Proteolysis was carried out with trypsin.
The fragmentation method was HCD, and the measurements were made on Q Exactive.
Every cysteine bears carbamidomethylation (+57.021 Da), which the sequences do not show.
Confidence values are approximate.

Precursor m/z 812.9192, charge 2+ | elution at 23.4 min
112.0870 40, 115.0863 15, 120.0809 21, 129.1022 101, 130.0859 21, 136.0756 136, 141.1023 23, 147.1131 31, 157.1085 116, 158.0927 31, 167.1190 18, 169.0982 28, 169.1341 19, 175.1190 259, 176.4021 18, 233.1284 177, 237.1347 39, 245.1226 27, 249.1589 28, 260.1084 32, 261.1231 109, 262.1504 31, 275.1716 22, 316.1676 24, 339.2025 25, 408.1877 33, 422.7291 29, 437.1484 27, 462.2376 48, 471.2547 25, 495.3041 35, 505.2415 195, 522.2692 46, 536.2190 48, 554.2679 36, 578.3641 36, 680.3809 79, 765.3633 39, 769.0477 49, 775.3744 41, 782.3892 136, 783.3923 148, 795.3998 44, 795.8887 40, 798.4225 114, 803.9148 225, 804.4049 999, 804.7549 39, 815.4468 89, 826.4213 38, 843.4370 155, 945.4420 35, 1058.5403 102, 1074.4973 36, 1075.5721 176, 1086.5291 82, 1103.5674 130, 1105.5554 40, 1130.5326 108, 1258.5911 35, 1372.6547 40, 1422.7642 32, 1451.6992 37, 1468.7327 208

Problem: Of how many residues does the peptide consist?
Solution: Number of residues: 13.

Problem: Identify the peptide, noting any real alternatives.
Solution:
* RPIQGQYPYPYSR, 0.99

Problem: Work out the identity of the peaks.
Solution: 112.0870 [immonium R-NH3], 136.0756 [immonium Y], 157.1085 [y1-H2O+], 158.0927 [y1-NH3+], 175.1190 [y1+], 233.1284 [int. YP-CO], 237.1347 [b2-NH3+], 245.1226 [y2-NH3+], 261.1231 [int. YP], 262.1504 [y2+], 339.2025 [int. PIQ], 408.1877 [y3-NH3+], 462.2376 [b8-NH3++], 495.3041 [b4+], 505.2415 [y4-NH3+], 522.2692 [y4+], 680.3809 [b6+], 765.3633 [y6-NH3+], 782.3892 [y6+], 803.9148 [precursor-H2O++], 804.4049 [precursor-NH3++], 826.4213 [b7-NH3+], 843.4370 [b7+], 945.4420 [y7+], 1075.5721 [a9+], 1086.5291 [b9-NH3+], 1103.5674 [b9+], 1130.5326 [y9+], 1258.5911 [y10+], 1451.6992 [y12-NH3+], 1468.7327 [y12+]

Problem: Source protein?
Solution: AT-rich interactive domain-containing protein 1B (ARID1B, Q8NFD5), residues 1487 to 1499.

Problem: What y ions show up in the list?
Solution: y1, y2, y4, y6, y7, y9, y10 and y12.

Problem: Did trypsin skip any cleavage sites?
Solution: No missed cleavages.